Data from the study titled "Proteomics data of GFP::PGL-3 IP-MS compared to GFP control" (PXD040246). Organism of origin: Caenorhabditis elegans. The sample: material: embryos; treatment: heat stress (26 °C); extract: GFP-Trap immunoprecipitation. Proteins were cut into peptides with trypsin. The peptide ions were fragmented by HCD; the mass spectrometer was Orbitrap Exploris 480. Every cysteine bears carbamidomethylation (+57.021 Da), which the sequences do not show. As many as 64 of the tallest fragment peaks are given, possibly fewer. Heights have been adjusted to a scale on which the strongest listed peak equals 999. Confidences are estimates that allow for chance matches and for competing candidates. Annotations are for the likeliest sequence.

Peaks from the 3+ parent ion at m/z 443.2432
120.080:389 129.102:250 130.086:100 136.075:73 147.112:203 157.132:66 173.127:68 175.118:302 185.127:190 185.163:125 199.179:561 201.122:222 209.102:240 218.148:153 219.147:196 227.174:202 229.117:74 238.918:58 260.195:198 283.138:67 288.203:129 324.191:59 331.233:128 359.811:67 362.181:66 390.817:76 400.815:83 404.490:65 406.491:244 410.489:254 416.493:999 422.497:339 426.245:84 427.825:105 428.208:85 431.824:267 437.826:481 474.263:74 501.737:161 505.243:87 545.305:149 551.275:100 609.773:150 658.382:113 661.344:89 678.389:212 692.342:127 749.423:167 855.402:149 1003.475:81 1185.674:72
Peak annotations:
120.080 immonium F
129.102 y1-18
130.086 y1-17
136.075 immonium Y
147.112 y1
199.179 a2
201.122 y2-17
218.148 y2
227.174 b2
426.245 y4
428.208 y7(2+)
501.737 y8(2+)
551.275 y9(2+)
692.342 y6
855.402 y7
Top hit: LLVFYEHHAAK, 0.99
Precursor error: -0.5 ppm; Cleavages seen: 7 of 10; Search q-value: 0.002; Protein match: Importin N-terminal domain-containing protein (imb-2, A0A131MBF9); Protein's organism: Caenorhabditis elegans; Neutral mass: 1326.708 Da